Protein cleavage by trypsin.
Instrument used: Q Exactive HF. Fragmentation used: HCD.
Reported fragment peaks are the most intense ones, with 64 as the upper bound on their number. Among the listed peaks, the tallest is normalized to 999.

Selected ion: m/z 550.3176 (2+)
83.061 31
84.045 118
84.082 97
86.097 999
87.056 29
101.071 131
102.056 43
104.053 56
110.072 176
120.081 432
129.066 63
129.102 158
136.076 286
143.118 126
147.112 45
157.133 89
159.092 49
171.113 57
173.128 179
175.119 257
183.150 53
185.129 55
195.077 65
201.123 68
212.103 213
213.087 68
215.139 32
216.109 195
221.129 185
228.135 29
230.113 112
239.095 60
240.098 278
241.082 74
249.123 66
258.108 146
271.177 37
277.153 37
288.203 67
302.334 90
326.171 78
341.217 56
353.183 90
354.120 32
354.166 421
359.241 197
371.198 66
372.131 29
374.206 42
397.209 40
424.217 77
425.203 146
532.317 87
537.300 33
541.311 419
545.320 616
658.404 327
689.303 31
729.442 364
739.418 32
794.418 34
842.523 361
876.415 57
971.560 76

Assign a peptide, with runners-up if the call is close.
QELAIWALR
ID confidence: confident
Alternative assignments: none found

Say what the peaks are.
imm L/I: 86.10
y4+: 545.32
b3-NH3+: 354.17
p-H2O++: 541.31
y6+: 729.44
y7+: 842.52
y5+: 658.40
b2-H2O+: 240.10
y1+: 175.12
y3+: 359.24
b4-NH3+: 425.20
b2+: 258.11
a1+: 101.07
imm E-H2O: 84.05
a2+: 230.11
b3-H2O+: 353.18
internal LA-CO: 157.13
b4-H2O+: 424.22
y8+: 971.56
b2-NH3+: 241.08
y2+: 288.20
internal LA: 185.13
imm W: 159.09
imm E: 102.06
y2-NH3+: 271.18
b7-H2O+: 794.42
b5-H2O+: 537.30